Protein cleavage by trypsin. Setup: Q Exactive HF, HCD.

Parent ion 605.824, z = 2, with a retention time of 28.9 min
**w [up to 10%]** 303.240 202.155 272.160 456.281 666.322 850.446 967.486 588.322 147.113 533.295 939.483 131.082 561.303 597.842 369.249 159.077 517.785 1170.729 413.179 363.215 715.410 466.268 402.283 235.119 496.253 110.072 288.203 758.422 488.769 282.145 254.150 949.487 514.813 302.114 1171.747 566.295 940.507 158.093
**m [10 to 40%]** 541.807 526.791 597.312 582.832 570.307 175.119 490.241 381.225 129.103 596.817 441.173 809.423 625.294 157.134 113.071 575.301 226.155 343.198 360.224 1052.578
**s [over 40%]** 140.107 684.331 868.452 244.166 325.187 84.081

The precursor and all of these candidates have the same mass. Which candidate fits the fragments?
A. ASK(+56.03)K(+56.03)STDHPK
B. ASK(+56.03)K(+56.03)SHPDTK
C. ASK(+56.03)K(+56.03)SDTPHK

Option A, ASK(+56.03)K(+56.03)STDHPK. Matched ions (b and y): 12 for A, 8 for B and 9 for C.

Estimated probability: 90%
Marked peaks: 84.081 = Imm-K-NH3 | 110.072 = Imm-H | 129.103 = y1-H2O | 131.082 = a2 | 147.113 = y1 | 159.077 = b2 | 226.155 = y2-H2O | 235.119 = internal HP | 244.166 = y2 | 254.150 = internal SK(+56.03)-H2O | 272.160 = internal SK(+56.03) | 325.187 = b3-H2O | 343.198 = b3 | 363.215 = y3-H2O | 369.249 = internal K(+56.03)K(+56.03) | 381.225 = y3 | 441.173 = internal STDH | 456.281 = internal SK(+56.03)K(+56.03) | 496.253 = y4 | 517.785 = y8-H2O++ | 526.791 = y8++ | 561.303 = y9-H2O++ | 570.307 = y9++ | 596.817 = prec-H2O++ | 597.312 = prec-NH3++ | 666.322 = y6-H2O | 684.331 = y6 | 850.446 = y7-H2O | 868.452 = y7 | 967.486 = b8 | 1052.578 = y8